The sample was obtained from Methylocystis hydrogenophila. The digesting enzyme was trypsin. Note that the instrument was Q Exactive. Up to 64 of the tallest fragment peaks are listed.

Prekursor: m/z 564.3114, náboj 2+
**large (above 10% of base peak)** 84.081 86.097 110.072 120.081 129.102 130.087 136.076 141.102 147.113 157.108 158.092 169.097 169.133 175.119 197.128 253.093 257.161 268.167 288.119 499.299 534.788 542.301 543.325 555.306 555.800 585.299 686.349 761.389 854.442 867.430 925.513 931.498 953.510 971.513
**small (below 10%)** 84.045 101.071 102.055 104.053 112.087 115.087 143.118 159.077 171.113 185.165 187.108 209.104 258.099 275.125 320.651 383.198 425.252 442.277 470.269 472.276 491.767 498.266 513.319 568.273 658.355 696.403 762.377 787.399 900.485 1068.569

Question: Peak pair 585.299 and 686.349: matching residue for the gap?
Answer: Observed difference: 101.050. Matching residue: threonine (T). Residue mass: 101.048.

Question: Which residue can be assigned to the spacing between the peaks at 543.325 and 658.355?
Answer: The two peaks differ by 115.030; this matches aspartate (D), residue mass 115.027.

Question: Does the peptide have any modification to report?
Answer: No, nothing to report.

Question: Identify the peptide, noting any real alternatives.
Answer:
* RALEDTPAVR: 0.99

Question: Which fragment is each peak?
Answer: 175.119 y1; 442.277 y4; 543.325 y5; 658.355 y6; 787.399 y7; 900.485 y8; 971.513 y9; 470.269 b4; 585.299 b5; 686.349 b6; 854.442 b8; 953.510 b9; 157.108 y1-H2O; 158.092 y1-NH3; 257.161 y2-NH3; 425.252 y4-NH3; 568.273 b5-NH3; 383.198 b7-H2O++; 925.513 a9; 555.306 precursor-H2O++; 555.800 precursor-NH3++; 141.102 int PA-CO; 143.118 int AV-CO; 169.097 int PA; 171.113 int AV; 268.167 int PAV; 84.045 Imm-E-H2O; 86.097 Imm-L/I; 102.055 Imm-E; 112.087 Imm-R-NH3

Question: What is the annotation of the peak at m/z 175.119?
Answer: For m/z 175.119, the assignment is y1: the last residue (R), charge 1+.

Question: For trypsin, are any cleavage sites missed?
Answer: 1 missed, following R1.

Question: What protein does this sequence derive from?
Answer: Large ribosomal subunit protein uL30 (rpmD, A0A3G8M686, Methylocystis rosea), residues 39 to 48.

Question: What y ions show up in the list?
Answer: y1, y4, y5, y6, y7, y8 and y9.